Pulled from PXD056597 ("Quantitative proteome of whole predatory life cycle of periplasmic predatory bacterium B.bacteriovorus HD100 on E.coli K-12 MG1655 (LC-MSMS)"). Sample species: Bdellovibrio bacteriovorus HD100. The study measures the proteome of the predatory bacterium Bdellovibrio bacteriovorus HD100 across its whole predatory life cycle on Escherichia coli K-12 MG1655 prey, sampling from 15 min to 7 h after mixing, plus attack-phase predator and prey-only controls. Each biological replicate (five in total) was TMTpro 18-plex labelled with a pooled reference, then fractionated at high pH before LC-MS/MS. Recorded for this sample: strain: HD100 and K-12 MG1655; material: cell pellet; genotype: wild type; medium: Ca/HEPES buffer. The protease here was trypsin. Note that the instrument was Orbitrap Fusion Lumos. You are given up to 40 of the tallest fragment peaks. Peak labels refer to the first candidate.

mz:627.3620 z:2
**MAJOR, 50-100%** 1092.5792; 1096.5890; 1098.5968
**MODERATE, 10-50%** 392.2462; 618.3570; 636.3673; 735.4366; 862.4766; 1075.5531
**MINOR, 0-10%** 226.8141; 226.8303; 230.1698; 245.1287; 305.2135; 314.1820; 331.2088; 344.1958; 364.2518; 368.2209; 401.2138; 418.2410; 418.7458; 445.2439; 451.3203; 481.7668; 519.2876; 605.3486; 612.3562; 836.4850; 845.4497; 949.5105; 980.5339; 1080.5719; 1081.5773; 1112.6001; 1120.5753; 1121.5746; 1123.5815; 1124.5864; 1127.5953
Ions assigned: y3 +GVR (331.21); y4 +S (418.24); y5 +T (519.29); y6 +V (618.36); y8 +PF (862.48); b1 +[TMTpro]-S (392.25); b3 +PF (636.37); b4 +V (735.44); b5 +T (836.49); b7 +SG (980.53); y3-NH3 (314.18); y4-NH3 (401.21); y8-NH3 (845.45); a1 (364.25); int. PFV (344.20); int. PFVT (445.24); intact tag (305.21)
Best candidate: [TMTpro]-SPFVTSGVR
ID confidence: 0.99
Modified residues: a TMTpro tag on the N-terminus
Calculated monoisotopic mass: 1252.7100 Da
Cleavages seen: 6 of 8
Protein: Serine hydroxymethyltransferase (glyA, Q6MLK1)
Protein positions: 354-362
Observed mass: 1252.709 Da